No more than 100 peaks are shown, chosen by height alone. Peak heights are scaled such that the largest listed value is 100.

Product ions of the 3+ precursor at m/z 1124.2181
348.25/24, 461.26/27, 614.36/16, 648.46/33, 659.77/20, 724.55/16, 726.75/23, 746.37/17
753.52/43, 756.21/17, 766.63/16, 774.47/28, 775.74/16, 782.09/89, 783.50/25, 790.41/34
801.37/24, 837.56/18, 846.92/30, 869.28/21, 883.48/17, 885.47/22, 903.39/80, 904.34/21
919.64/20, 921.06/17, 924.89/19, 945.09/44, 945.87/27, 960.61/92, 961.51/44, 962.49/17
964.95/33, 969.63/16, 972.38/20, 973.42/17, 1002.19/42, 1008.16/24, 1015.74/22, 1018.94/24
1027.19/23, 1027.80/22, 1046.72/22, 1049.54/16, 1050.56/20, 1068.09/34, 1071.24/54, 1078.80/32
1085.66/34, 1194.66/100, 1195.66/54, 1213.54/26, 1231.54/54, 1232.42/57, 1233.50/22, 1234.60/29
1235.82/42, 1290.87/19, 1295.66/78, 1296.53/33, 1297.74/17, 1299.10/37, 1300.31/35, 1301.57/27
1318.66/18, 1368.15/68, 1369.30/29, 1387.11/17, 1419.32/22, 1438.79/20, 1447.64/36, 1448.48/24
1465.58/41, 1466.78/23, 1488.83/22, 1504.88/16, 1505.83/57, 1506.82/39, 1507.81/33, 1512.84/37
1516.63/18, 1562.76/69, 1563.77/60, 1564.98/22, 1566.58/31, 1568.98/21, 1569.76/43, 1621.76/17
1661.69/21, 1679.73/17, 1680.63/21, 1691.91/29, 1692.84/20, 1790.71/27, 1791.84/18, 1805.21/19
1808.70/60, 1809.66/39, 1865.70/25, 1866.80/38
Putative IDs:
* FSDEGTHESQISFTIEGPLTSFGLSNKINSK, probability 99%
Mods: none | Molecular formula: C148H228N38O52 | Calculated monoisotopic mass: 3369.6365 Da | Precursor mass error: -1.2 ppm | Share of listed intensity explained: 55% | Bonds covered: 17 of 30 | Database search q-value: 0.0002 | Protein match: Apolipoprotein B-100 (APOB, P04114) | Location: 2936-2966 | Taxon: Homo sapiens | Neutral mass: 3369.632 Da | Residues whose order the peaks leave open: F1-S2, D3-E4, G5-T6, E8-I11, P18-L19, S21-F22, G23-L24, S25-K27, N29-K31
Explained peaks:
| m/z | ion |
|---|---|
| 1194.66 | y11 |
| 960.61 | y9 |
| 782.09 | y15²⁺ |
| 1295.66 | y12 |
| 1562.76 | y15 |
| 1368.15 | y25²⁺ |
| 1808.70 | b16 |
| 1563.77 | y15 M+1 |
| 1505.83 | y14 |
| 1195.66 | y11 M+1 |
| 1231.54 | b11 |
| 961.51 | y9 M+1 |
| 753.52 | y14²⁺ |
| 1465.58 | b13 |
| 1809.66 | b16 M+1 |
| 1506.82 | y14 M+1 |
| 1299.10 | y24²⁺ |
| 1447.64 | b13-H2O |
| 790.41 | y7 |
| 964.95 | y27³⁺ |
| 1296.53 | y12 M+1 |
| 648.46 | y12²⁺ |
| 1566.58 | b14 |
| 846.92 | y16²⁺ |
| 1691.91 | y16 |
| 1234.60 | b23²⁺ or y23²⁺ |
| 461.26 | y4 |
| 1301.57 | b12-NH3 |
| 1213.54 | b11-H2O |
| 1865.70 | b17 |
| 348.25 | y3 |
| 1448.48 | b13-H2O M+1 |
| 1027.19 | y19²⁺ |
| 885.47 | y8-H2O |
| 1488.83 | y14-NH3 |
| 1680.63 | b15 M+1 |
| 1661.69 | b15-H2O |
| 1568.98 | y29²⁺ |
| 1692.84 | y16 M+1 |
| 659.77 | b12²⁺ |
| 972.38 | b9-H2O |
| 924.89 | b17-NH3²⁺ or b17-H2O²⁺ |
| 1318.66 | b12 |
| 837.56 | y16-H2O²⁺ |
| 756.21 | b7-H2O |
| 1679.73 | b15 |

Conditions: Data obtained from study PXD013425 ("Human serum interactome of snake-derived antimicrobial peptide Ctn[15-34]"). Origin (species): Homo sapiens. For digestion, trypsin was used. Instrument used: LTQ Orbitrap Velos. Fragmentation used: CID. Low-resolution MS/MS; allow 0.5 m/z on fragment masses.